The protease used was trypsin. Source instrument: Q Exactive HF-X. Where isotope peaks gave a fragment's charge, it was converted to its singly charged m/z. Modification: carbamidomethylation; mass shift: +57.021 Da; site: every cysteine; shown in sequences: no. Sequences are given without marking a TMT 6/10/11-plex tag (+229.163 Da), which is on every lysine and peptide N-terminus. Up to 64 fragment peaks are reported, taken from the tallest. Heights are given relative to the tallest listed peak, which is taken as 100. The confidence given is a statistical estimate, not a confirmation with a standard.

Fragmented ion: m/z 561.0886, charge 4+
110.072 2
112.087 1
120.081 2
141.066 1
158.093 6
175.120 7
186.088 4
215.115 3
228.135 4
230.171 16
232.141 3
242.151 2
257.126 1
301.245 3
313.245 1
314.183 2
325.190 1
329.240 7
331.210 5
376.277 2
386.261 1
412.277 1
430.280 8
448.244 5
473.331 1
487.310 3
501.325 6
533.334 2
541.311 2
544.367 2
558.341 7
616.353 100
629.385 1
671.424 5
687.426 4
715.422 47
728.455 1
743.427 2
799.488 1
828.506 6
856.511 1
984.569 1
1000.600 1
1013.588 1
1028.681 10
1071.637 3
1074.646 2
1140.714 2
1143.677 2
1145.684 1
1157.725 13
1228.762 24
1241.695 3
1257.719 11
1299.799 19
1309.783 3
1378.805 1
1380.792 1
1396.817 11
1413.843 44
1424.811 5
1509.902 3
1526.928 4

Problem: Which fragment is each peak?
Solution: y1 +R 175.120, y2 +G 232.141, y3 +V 331.210, y5 +QV 558.341, y6 +L 671.424, y7 +K 1028.681, y8 +E 1157.725, y9 +A 1228.762, y10 +A 1299.799, y11 +N 1413.843, y12 +I 1526.928, b1 +V 329.240, b3 +TA 501.325, b4 +D 616.353, b5 +V 715.422, b6 +I 828.506, b8 +NA 1013.588, y1-NH3 158.093, y2-NH3 215.115, y3-NH3 314.183, y5-NH3 541.311, y11-NH3 1396.817, y12-NH3 1509.902, b2-H2O 412.277, a1 301.245, a3 473.331, a5 687.426, int. NA 186.088, int. IN 228.135, int. LQ 242.151, int. NAA 257.126, int. EK 487.310, int. AAEK 629.385, int. EKLQ 728.455, immonium R-NH3 112.087, whole tag 230.171

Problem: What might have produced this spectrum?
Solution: VTADVINAAEKLQVVGR - 0.99